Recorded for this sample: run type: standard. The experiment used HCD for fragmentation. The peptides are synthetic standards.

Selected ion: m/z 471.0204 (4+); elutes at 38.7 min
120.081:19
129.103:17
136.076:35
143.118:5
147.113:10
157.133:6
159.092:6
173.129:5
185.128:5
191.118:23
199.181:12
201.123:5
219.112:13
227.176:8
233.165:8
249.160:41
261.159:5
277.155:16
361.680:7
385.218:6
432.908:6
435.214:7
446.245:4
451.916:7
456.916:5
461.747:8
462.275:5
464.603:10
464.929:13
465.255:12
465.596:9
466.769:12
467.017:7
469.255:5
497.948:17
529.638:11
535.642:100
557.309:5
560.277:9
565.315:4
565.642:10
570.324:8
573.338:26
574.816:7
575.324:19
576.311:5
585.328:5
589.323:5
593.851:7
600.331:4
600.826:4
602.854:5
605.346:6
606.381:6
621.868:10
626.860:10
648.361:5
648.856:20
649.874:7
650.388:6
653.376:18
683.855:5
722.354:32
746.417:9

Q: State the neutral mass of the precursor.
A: 1880.052 Da, obtained as 4 × (m/z − 1.00728).

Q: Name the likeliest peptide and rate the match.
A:
#1 YLLWTHKLLMLHGQK [secure]

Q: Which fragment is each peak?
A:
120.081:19 ?
129.103:17 y1-H2O
136.076:35 Y immonium
143.118:5 ?
147.113:10 y1
157.133:6 ?
159.092:6 W immonium
173.129:5 ?
185.128:5 ?
191.118:23 ?
199.181:12 internal LL-CO
201.123:5 ?
219.112:13 ?
227.176:8 internal LL
233.165:8 ?
249.160:41 a2
261.159:5 ?
277.155:16 b2
361.680:7 ?
385.218:6 ?
432.908:6 ?
435.214:7 ?
446.245:4 ?
451.916:7 ?
456.916:5 ?
461.747:8 ?
462.275:5 ?
464.603:10 ?
464.929:13 ?
465.255:12 ?
465.596:9 ?
466.769:12 p-NH3⁴⁺
467.017:7 p-NH3⁴⁺+i
469.255:5 y4
497.948:17 y12³⁺
529.638:11 ?
535.642:100 y13³⁺
557.309:5 ?
560.277:9 ?
565.315:4 y5-NH3
565.642:10 ?
570.324:8 ?
573.338:26 y14³⁺
574.816:7 ?
575.324:19 ?
576.311:5 ?
585.328:5 ?
589.323:5 ?
593.851:7 ?
600.331:4 ?
600.826:4 ?
602.854:5 y10²⁺
605.346:6 ?
606.381:6 ?
621.868:10 ?
626.860:10 ?
648.361:5 ?
648.856:20 ?
649.874:7 ?
650.388:6 ?
653.376:18 y11²⁺
683.855:5 ?
722.354:32 ?
746.417:9 y12²⁺

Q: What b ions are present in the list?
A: b2.

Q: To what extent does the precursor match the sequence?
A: The error is +1.6 ppm relative to the theoretical m/z of 471.0196.

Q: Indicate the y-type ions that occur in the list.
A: y1, y4, y10, y11, y12, y13 and y14.

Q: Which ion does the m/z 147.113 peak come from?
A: The ion at m/z 147.113 is y1, corresponding to the last residue (K), charge 1+.